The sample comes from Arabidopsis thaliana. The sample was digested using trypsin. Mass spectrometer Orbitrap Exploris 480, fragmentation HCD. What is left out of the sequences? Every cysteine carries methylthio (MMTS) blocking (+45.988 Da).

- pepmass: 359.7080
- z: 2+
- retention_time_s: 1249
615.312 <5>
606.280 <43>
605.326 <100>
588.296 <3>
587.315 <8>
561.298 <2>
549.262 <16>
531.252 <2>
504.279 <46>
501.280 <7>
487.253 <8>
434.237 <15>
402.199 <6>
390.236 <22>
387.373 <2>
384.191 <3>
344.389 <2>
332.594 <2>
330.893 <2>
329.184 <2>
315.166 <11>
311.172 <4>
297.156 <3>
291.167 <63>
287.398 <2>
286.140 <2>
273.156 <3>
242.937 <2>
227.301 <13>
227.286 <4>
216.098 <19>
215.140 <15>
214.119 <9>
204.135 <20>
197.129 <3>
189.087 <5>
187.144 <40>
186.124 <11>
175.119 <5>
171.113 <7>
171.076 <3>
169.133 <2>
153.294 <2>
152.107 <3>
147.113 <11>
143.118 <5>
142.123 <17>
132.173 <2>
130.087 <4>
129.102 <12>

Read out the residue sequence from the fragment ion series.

The precursor appears at m/z 359.7080 with charge 2+; its neutral mass is 717.401 Da.

In the y series, reading runs from the C-terminus and begins at water plus a proton (19.018):
y1 147.113: +128.095 = K
y2 204.135: +57.022 = G
y3 291.167: +87.032 = S
y4 390.236: +99.069 = V
y5 504.279: +114.043 = N
y6 605.326: +101.047 = T
Intact peptide (MH+) less the final y ion: 113.08 = L/I

We read the b series from the N-terminus, starting from a proton (1.007):
b2 215.140: +214.133 = possibly L/I + T
b3 329.184: +114.044 = N

ITNVSGK is the matched peptide, and its calculated mass is 717.402 Da. The ladders do not distinguish L from I.

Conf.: high, 99%
Fragment ions: y1-H2O+ (129.102), y1-NH3+ (130.087), y1+ (147.113), y2-H2O+ (186.124), a2+ (187.144), b2-H2O+ (197.129), y2+ (204.135), internal NV (214.119), b2+ (215.140), internal TN (216.098), y3-H2O+ (273.156), y3+ (291.167), internal TNV-H2O (297.156), b3-H2O+ (311.172), internal TNV (315.166), b3+ (329.184), y4+ (390.236), internal TNVS (402.199), y5-NH3+ (487.253), y5+ (504.279), y6-H2O+ (587.315), y6-NH3+ (588.296), y6+ (605.326)